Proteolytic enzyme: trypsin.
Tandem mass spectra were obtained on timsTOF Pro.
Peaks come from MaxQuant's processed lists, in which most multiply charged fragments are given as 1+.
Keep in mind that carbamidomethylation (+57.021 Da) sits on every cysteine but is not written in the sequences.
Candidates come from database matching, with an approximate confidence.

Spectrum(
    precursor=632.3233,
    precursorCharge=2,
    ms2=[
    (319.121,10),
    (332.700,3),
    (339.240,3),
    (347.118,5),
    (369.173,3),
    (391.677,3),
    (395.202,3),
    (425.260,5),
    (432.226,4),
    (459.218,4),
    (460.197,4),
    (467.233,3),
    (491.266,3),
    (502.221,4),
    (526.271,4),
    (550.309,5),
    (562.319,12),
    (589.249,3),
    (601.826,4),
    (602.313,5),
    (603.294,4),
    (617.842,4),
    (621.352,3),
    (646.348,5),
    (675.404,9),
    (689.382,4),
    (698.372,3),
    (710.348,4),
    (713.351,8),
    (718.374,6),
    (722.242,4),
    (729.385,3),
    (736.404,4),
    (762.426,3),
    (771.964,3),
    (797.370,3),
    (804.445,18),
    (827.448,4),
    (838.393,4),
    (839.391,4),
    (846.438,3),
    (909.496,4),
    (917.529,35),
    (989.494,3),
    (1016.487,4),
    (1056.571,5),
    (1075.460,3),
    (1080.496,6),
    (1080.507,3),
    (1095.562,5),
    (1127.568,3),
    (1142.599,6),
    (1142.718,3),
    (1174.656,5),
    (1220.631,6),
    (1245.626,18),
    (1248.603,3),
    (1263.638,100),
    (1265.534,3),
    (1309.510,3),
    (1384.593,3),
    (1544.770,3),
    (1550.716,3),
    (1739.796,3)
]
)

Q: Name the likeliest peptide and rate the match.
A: CWIEIHLHR
Certainty: almost certain, 99%
Alternative assignments: none

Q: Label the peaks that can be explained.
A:
m/z 319.121: a2
m/z 347.118: b2
m/z 425.260: y3
m/z 460.197: b3
m/z 562.319: y4
m/z 589.249: b4
m/z 675.404: y5
m/z 804.445: y6
m/z 839.391: b6
m/z 917.529: y7
m/z 1263.638: precursor

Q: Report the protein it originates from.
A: Mothers against decapentaplegic homolog 4 (Smad4, P97471), residues 522 to 530.

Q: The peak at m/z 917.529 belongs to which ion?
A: m/z 917.529, ion y7, the last 7 residues (IEIHLHR), charge 1+.